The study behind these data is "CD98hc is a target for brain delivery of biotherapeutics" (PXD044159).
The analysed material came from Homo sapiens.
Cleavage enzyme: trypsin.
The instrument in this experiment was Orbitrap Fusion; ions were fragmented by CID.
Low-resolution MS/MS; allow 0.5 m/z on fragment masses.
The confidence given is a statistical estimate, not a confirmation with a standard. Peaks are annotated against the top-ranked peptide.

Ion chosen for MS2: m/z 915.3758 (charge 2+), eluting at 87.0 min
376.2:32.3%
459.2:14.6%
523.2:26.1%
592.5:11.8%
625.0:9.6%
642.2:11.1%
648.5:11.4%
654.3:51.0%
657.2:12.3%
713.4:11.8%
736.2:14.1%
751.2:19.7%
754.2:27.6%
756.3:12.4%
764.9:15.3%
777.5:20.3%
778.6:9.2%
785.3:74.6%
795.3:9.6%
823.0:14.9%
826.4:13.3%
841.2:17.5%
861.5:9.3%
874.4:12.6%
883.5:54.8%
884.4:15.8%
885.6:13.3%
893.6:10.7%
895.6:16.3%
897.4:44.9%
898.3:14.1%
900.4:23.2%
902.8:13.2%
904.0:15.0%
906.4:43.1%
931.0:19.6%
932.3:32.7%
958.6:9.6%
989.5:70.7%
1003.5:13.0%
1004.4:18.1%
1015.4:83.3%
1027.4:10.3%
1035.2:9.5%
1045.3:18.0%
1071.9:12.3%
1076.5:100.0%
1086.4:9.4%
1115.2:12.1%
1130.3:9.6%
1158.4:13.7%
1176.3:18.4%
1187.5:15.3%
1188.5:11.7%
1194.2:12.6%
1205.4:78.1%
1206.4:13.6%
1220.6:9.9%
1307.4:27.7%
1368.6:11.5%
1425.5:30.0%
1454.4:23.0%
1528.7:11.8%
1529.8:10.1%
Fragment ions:
mz,ion
376.2,y1 +K(+229.16)
523.2,y2 +M(+15.99)
654.3,y3 +M
785.3,y4 +M
932.3,y5 +F
989.5,y6 +G
1076.5,y7 +S
1205.4,y8 +E
1368.6,y9 +Y
1425.5,y10 +G
713.4,y10^2
625.0,b5
754.2,b6 +E
841.2,b7 +S
1045.3,b9 +GF
1176.3,b10 +M
1307.4,b11 +M
1454.4,b12 +M(+15.99)
1187.5,y8-H2O
736.2,b6-H2O
1158.4,b10-H2O
906.4,prec-H2O^2
1188.5,y8-H2O M+1
1206.4,y8 M+1
Call: C(+57.02)DEGYESGFMMM(+15.99)K(+229.16) (98%)
Molecular formula: C73[13C]4H117N16[15N]O26S4
Bonds covered: 10 of 12
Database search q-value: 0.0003
Protein: Fibrillin-1 (FBN1, P35555)
Protein positions: 1097-1109
Protein's organism: Homo sapiens
Precursor neutral mass: 1828.737 Da